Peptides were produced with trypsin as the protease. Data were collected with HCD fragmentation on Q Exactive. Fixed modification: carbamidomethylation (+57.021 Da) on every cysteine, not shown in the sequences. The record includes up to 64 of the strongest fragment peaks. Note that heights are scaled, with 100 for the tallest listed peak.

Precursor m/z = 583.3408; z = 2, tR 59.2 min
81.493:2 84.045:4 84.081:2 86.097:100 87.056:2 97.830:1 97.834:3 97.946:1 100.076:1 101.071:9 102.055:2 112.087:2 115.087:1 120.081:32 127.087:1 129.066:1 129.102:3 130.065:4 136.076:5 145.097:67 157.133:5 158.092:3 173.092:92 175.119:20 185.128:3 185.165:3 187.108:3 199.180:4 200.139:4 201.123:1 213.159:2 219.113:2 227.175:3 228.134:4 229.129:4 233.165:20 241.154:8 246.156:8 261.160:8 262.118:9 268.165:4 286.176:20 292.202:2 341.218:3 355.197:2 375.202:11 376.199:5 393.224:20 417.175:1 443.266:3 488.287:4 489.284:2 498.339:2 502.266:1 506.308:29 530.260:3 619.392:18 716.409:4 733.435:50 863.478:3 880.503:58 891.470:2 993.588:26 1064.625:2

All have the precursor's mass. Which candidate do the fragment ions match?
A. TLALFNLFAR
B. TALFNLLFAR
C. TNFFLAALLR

TALFNLLFAR, listed as B.

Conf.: 0.99
Assigned peaks: 86.097 -> imm(L/I); 173.092 -> b2; 145.097 -> a2; 880.503 -> y7; 733.435 -> y6; 120.081 -> imm(F); 506.308 -> y4; 993.588 -> y8; 286.176 -> b3; 175.119 -> y1; 233.165 -> internal LF-CO; 393.224 -> y3; 619.392 -> y5; 375.202 -> internal LFN; 262.118 -> internal FN; 246.156 -> y2; 261.160 -> internal LF; 157.133 -> internal AL-CO; 376.199 -> y3-NH3; 229.129 -> y2-NH3; 200.139 -> internal NL-CO; 268.165 -> b3-H2O; 488.287 -> internal LFNL; 716.409 -> y6-NH3; 199.180 -> internal LL-CO; 228.134 -> internal NL; 341.218 -> internal NLL; 185.128 -> internal AL; 227.175 -> internal LL; 158.092 -> y1-NH3; 863.478 -> y7-NH3; 530.260 -> b5-NH3; 87.056 -> imm(N); 1064.625 -> y9; 489.284 -> y4-NH3; 112.087 -> imm(R-NH3); 219.113 -> internal FA